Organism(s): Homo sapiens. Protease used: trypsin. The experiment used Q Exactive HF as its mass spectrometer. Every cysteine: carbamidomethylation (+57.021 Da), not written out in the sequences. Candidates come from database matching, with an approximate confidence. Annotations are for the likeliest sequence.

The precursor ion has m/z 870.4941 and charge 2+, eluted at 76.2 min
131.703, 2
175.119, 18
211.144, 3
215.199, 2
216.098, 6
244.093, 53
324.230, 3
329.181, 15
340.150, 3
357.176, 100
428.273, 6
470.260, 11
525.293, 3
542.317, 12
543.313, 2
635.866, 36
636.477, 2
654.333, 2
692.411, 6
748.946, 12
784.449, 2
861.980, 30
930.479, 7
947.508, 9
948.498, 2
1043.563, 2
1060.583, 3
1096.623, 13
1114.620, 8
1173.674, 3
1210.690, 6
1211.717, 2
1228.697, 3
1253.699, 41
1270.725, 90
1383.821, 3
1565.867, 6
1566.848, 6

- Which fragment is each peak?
  y1+ +R (175.119), y3+ +PR (428.273), y4+ +N (542.317), y6+ +LE (784.449), y7+ +Y (947.508), y8+ +I (1060.583), y9+ +L (1173.674), y10+ +P (1270.725), y10++ (635.866), y11+ +I (1383.821), y11++ (692.411), y12++ +L (748.946), b2+ +NE (244.093), b3+ +L (357.176), b4+ +I (470.260), b13+ (1565.867), y4-NH3+ (525.293), y5-NH3+ (654.333), y7-NH3+ (930.479), y8-NH3+ (1043.563), y10-NH3+ (1253.699), b3-NH3+ (340.150), a2+ (216.098), a3+ (329.181), p-NH3++ (861.980), int. IP (211.144), int. LIP (324.230)

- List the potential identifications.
  NELIPLIYLENPRR
Confidence in the match: 99%

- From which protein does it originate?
  Pregnancy zone protein (PZP, P20742), residues 158 to 171.

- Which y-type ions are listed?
  y1, y3, y4, y6, y7, y8, y9, y10, y11 and y12.

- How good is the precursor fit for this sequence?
  Expected m/z 870.4938; deviation +0.4 ppm.